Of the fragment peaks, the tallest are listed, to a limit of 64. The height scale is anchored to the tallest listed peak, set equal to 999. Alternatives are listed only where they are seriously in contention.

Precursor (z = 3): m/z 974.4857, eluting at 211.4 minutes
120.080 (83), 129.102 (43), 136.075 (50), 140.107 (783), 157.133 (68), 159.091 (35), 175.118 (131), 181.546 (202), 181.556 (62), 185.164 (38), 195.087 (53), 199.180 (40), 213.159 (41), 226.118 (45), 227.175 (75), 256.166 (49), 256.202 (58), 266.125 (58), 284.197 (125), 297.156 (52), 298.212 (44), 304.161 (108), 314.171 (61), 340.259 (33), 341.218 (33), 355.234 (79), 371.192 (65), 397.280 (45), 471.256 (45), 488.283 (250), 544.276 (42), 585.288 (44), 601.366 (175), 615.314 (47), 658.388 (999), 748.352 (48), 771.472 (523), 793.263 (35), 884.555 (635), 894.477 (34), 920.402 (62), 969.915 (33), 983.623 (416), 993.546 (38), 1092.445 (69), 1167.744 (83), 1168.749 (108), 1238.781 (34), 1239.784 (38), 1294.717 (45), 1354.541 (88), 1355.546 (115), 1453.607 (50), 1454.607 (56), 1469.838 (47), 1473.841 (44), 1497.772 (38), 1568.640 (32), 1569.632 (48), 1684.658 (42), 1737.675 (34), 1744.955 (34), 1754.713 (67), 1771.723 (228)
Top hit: LGIYDADGDGDFDVDDAK[Propionyl]VLLGLK[Propionyl]ER
Match probability: 0.90
Modified residues: propionylation on K18 and propionylation on K24 | Monoisotopic mass: 2920.4342 Da | Precursor mass error: +0.4 ppm | Explained intensity: 71% | Bond coverage: 17 of 25 | Protein match: Aspartyl/asparaginyl beta-hydroxylase (ASPH, Q12797) | Order not fixed by the main ion series: L1-I3, Y4-D7, G8-D9, G10-D11, F12-D13
Ion assignments: imm F 120.080 | imm Y 136.075 | y(1) 175.118 | int. VL-CO 185.164 | int. LL-CO 199.180 | int. VL 213.159 | int. LL 227.175 | int. AK[Propionyl] 256.166 | a(3) 256.202 | b(3) 284.197 | int. LK[Propionyl] 298.212 | y(2) 304.161 | int. K[Propionyl]E 314.171 | int. AK[Propionyl]V 355.234 | int. DAK[Propionyl] 371.192 | int. K[Propionyl]VL 397.280 | y(3)-NH3 471.256 | y(3) 488.283 | b(5)-H2O 544.276 | y(4) 601.366 | b(6)-H2O 615.314 | y(5) 658.388 | b(7) 748.352 | y(6) 771.472 | y(7) 884.555 | b(9) 920.402 | b(18)(2+) 969.915 | y(8) 983.623 | b(11) 1092.445 | y(9) 1167.744 | y(9)+i 1168.749 | y(10) 1238.781 | y(10)+i 1239.784 | b(13) 1354.541 | b(13)+i 1355.546 | b(14) 1453.607 | b(14)+i 1454.607 | b(15) 1568.640 | b(15)+i 1569.632 | b(17) 1754.713

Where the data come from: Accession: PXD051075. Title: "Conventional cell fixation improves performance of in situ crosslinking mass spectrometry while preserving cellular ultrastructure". Species in the dataset: Escherichia coli and Homo sapiens. Sample details: strain: A549; material: cells; treatment: 4% formaldehyde fixation; dose: 1 mM labeling reagent; time: 30 min labeling; medium: Ham's F-12K with 10% FBS. The proteins underwent trypsin digestion. These are HCD spectra acquired on Orbitrap Eclipse.